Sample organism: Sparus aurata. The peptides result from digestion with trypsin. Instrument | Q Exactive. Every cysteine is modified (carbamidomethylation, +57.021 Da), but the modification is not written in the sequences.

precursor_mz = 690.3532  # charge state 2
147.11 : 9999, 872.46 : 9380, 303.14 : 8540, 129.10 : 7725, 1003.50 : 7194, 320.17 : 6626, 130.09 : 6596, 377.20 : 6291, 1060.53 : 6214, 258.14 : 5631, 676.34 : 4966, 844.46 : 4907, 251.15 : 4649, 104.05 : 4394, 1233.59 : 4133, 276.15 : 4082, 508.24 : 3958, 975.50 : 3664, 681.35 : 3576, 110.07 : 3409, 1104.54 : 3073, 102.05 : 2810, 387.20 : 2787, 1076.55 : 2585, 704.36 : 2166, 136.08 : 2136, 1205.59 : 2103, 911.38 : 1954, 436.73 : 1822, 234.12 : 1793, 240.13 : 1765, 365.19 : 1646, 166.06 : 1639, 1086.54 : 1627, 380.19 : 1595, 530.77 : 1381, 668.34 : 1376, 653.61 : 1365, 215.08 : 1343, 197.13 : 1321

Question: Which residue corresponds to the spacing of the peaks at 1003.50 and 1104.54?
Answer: The step is 101.04; threonine (T) has residue mass 101.05 and matches it.

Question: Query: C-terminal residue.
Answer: Lysine [K].

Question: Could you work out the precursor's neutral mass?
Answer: Using (m/z − 1.00728) × 2, the mass is 1378.692 Da.

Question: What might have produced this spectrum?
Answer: YRPGTTPVMTEK [99%]

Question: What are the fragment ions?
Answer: 102.05 = imm. E, 104.05 = imm. M, 129.10 = y_1-H2O, 130.09 = y_1-NH3, 136.08 = imm. Y, 147.11 = y_1, 197.13 = int PV, 258.14 = y_2-H2O, 276.15 = y_2, 303.14 = b_2-NH3, 320.17 = b_2, 377.20 = y_3, 387.20 = b_7++, 436.73 = b_8++, 508.24 = y_4, 530.77 = y_10++, 676.34 = b_6, 681.35 = p-H2O++, 704.36 = y_6, 844.46 = a_8, 872.46 = b_8, 975.50 = a_9, 1003.50 = b_9, 1060.53 = y_10, 1076.55 = a_10, 1086.54 = b_10-H2O, 1104.54 = b_10, 1205.59 = a_11, 1233.59 = b_11

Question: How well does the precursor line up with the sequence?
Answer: The m/z calculates to 690.3530, so the error is +0.3 ppm.

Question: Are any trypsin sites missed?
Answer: None.